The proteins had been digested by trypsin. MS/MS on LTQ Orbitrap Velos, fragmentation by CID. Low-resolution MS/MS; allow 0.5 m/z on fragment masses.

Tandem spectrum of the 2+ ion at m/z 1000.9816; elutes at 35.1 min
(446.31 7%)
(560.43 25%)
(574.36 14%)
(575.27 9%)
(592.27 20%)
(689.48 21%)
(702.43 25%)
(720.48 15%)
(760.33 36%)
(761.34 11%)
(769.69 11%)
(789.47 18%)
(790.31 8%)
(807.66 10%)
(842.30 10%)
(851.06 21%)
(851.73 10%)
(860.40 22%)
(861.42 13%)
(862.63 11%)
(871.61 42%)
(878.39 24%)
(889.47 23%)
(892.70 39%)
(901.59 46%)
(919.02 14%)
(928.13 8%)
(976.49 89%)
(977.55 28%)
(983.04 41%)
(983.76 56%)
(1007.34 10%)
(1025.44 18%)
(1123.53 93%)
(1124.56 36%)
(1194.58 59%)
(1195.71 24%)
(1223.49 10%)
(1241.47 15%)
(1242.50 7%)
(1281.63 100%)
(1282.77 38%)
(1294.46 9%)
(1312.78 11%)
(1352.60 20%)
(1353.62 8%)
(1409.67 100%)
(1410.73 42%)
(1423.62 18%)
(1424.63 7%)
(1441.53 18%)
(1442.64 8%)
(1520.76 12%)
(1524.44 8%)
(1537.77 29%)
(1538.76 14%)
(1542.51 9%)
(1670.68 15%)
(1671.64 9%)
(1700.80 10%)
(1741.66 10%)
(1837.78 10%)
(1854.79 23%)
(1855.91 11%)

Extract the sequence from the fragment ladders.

Precursor m/z = 1000.9816, charge = 2+, neutral mass = 1999.949 Da.

y series read C-terminus first; origin at water plus a proton (19.018):
y 560.43: +541.41 = an open gap
y 689.48: +129.05 = E
y 760.33: +70.85 = A
y 889.47: +129.14 = E
y 976.49: +87.02 = S
y 1123.53: +147.04 = F
y 1194.58: +71.05 = A
y 1281.63: +87.05 = S
y 1352.60: +70.97 = A
y 1409.67: +57.07 = G
y 1537.77: +128.10 = K/Q
y 1700.80: +163.03 = Y
MH+ - last y ion: 300.16 = possibly H + Y, or N + W

b ladder, read from the N-terminal end, beginning with a proton (1.007):
b 592.27: +591.26 = an open gap
b 878.39: +286.12 = an open gap
b 1025.44: +147.05 = F
b 1241.47: +216.03 = possibly D + T, or E + S
b 1441.53: +200.06 = possibly A + E, or L/I + S, or T + V
b 1670.68: +229.15 = possibly D + N, or K/Q + T
b 1741.66: +70.98 = A
b 1854.79: +113.13 = L/I
Spacing between the final b ion and MH+ minus water: 128.16 = K/Q

These singly charged ions give only part of the sequence: {300.16}Y(K/Q)GASAFSEAE{229.15}AL(K/Q). Each L may be isoleucine.

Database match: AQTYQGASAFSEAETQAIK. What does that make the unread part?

- AQT: calculated 300.143, observed 300.16
- TQ: calculated 229.106, observed 229.15
The peptide's calculated mass is 1999.949 Da.

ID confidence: 99%
Fragment annotation:
b4-H2O	446.31
y5	560.43
b5-H2O	574.36
b5	592.27
y6	689.48
b7-H2O	702.43
y7	760.33
y7 M+1	761.34
y15++	769.69
b8-H2O	789.47
y16++	851.06
b9-H2O	860.40
b9-H2O M+1	861.42
b9	878.39
y8	889.47
y17++	901.59
y9	976.49
y9 M+1	977.55
b10	1025.44
y10	1123.53
y10 M+1	1124.56
y11	1194.58
y11 M+1	1195.71
b12-H2O	1223.49
b12	1241.47
b12 M+1	1242.50
y12	1281.63
y12 M+1	1282.77
y13	1352.60
y13 M+1	1353.62
y14	1409.67
y14 M+1	1410.73
b14-H2O	1423.62
b14	1441.53
b14 M+1	1442.64
y15-NH3	1520.76
y15	1537.77
y15 M+1	1538.76
b16	1670.68
b16 M+1	1671.64
y16	1700.80
b17	1741.66
b18-NH3	1837.78
b18	1854.79
b18 M+1	1855.91